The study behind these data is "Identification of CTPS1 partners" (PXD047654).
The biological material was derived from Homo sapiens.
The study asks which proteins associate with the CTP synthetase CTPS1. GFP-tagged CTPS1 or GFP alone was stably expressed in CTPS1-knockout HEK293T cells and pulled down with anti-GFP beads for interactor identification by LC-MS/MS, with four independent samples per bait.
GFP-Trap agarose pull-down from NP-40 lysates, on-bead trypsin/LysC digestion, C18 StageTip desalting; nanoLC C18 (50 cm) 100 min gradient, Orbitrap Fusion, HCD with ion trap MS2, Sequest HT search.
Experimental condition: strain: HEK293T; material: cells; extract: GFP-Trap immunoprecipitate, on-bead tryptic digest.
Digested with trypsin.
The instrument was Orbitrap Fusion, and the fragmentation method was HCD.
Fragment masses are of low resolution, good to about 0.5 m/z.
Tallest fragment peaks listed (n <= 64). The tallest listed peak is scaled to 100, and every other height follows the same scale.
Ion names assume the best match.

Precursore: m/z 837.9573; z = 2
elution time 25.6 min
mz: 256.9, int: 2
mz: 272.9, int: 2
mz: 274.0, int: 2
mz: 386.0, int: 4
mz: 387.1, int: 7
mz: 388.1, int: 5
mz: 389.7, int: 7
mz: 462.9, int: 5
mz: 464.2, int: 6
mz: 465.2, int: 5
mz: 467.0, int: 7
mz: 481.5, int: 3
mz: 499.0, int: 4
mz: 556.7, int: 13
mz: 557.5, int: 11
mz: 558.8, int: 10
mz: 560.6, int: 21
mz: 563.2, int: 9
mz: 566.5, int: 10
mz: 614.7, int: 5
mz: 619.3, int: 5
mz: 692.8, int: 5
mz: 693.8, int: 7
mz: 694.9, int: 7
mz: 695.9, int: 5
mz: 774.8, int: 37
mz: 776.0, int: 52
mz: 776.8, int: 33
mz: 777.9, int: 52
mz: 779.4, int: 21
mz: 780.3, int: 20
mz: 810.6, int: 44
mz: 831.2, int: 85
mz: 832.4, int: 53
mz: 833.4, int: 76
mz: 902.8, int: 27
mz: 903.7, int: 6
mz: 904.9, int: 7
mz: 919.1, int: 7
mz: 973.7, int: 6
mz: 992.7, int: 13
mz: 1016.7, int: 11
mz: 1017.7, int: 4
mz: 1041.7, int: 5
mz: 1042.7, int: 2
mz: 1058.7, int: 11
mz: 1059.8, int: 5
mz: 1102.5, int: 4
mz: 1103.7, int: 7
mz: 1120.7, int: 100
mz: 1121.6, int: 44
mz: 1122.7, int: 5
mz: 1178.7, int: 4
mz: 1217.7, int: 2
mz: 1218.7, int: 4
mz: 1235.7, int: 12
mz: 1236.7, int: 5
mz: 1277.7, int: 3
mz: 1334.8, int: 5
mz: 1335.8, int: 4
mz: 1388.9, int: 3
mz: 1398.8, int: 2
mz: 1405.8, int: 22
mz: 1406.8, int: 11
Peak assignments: y(7) = 902.8; y(8) = 973.7; y(9) = 1120.7; y(10) = 1235.7; y(11) = 1334.8; y(12) = 1405.8; b(9) = 1058.7; y(9)-NH3 = 1103.7; y(10)-H2O = 1217.7; y(10)-NH3 = 1218.7; y(12)-NH3 = 1388.9; b(9)-NH3 = 1041.7; b(10)-NH3 = 1178.7; b(12)-NH3 = 1398.8; y(7) iso1 = 903.7; b(9)-NH3 iso1 = 1042.7; b(9) iso1 = 1059.8; y(9) iso1 = 1121.6; y(10) iso1 = 1236.7; y(11) iso1 = 1335.8; y(12) iso1 = 1406.8
Assignment: LRAVDFAERHGYIK
Reliability: 0.99
Elemental formula: C76H119N23O20; Theoretical neutral mass: 1673.9002 Da; Explained intensity: 29%; Backbone bonds with an ion: 7 of 13; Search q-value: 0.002; Protein match: Large ribosomal subunit protein uL2 (RPL8, P62917); Residues: 29-42; Protein's organism: Homo sapiens; Observed mass: 1673.900 Da; Order taken from the database: L1-R2, E8-R9, H10-K14